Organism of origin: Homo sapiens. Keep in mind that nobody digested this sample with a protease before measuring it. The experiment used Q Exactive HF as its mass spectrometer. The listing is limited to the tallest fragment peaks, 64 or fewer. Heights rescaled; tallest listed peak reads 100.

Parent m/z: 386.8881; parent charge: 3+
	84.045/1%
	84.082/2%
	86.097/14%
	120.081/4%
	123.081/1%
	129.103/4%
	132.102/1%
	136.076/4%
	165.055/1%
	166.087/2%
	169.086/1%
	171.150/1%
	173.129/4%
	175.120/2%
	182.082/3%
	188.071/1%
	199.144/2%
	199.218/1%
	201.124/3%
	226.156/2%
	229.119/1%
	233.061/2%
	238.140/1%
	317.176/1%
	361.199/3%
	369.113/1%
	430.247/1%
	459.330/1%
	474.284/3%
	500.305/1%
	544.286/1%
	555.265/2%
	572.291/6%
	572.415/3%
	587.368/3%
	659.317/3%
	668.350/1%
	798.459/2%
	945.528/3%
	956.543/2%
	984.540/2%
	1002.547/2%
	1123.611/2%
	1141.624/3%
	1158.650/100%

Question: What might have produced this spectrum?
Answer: GRSRDILWR
Conf.: 99%
Also possible: none close

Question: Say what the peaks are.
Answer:
ion	m/z
y1	175.120
y2	361.199
y3	474.284
y4	587.368
y7	945.528
b5	572.291
b7	798.459
b8	984.540
b5-NH3	555.265
b6-NH3	668.350
a8	956.543
precursor	1158.650
imm. L/I	86.097

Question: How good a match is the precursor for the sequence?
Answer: Calculated m/z 386.8879 implies an error of +0.6 ppm.

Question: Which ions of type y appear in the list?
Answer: y1, y2, y3, y4 and y7.

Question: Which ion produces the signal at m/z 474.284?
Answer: m/z 474.284 = y3; the last 3 residues (LWR), charge 1+.

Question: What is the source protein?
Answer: Nucleoporin NDC1 (NDC1, Q9BTX1), residues 11 to 19.